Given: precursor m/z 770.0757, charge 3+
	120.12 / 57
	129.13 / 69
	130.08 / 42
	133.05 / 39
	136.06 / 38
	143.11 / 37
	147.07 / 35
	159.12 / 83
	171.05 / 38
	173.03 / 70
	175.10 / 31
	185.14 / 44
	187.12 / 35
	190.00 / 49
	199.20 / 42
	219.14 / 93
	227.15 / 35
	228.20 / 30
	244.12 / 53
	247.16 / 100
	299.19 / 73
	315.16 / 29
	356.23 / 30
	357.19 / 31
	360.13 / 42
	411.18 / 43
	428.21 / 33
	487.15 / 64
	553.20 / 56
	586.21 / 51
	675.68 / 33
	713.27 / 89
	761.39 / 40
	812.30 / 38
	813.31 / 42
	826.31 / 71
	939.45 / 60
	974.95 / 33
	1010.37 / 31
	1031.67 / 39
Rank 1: VFIALNEKPNATAILC(cam)GGTYR
Certainty: 90%
Molecular formula: C103H166N28O30S
Intensity explained: 40%
Bonds covered: 9 of 20
Residues whose order the peaks leave open: V1-F2, A4-E7, K8-T12, G17-Y20
What each peak is: 175.10 [y1]; 553.20 [y5]; 713.27 [y6]; 826.31 [y7]; 939.45 [y8]; 1010.37 [y9]; 761.39 [y14^2]; 974.95 [y18^2]; 1031.67 [y19^2]; 247.16 [b2]; 360.13 [b3]; 219.14 [a2]; 120.12 [immonium F]; 136.06 [immonium Y]

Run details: Taxon: Salmonella phage SPN3US. Recorded for this sample: material: cells; medium: M9CA medium with glucose. Protease: trypsin. Acquisition was done on Orbitrap Fusion Lumos. Fragment masses are of low resolution, good to about 0.5 m/z.